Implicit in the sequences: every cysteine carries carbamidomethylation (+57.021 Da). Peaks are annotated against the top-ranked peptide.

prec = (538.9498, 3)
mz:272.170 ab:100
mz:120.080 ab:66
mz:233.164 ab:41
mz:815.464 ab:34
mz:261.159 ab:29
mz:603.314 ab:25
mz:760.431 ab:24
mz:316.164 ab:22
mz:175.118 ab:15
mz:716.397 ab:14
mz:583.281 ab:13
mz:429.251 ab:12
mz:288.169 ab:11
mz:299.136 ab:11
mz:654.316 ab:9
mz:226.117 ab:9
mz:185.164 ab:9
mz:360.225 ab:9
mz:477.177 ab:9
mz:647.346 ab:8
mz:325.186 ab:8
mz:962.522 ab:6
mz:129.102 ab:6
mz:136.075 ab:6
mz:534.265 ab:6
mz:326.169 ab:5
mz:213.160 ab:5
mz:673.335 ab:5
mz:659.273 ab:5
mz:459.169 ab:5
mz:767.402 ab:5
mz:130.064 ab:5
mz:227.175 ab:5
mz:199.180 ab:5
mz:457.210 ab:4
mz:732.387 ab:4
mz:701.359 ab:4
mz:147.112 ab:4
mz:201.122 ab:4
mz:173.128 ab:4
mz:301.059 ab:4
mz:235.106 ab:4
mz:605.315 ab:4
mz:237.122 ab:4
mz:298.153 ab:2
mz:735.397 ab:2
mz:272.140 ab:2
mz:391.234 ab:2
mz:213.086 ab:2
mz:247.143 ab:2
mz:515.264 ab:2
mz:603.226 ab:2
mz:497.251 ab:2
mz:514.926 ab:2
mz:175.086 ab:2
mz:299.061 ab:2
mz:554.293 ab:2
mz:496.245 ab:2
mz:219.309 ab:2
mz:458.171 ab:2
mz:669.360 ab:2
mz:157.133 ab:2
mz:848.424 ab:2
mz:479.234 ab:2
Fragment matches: y1 +R = 175.118; y5 = 583.281; y6 +A = 654.316; y7 +L = 767.402; b5 = 554.293; b6 +F = 701.359; b7 +F = 848.424; imm F = 120.080; imm Y = 136.075
Shortlist:
- TPIQNFFLAGSYTR (high, 90%)
Modified residues: none; Theoretical neutral mass: 1613.8202 Da; Mass error: +4.6 ppm; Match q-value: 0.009

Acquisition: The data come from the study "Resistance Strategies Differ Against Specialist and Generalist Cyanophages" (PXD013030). Sample details: organism: Synechococcus; treatment: cyanophage infection. Digestion protease: trypsin. These are HCD spectra acquired on Q Exactive.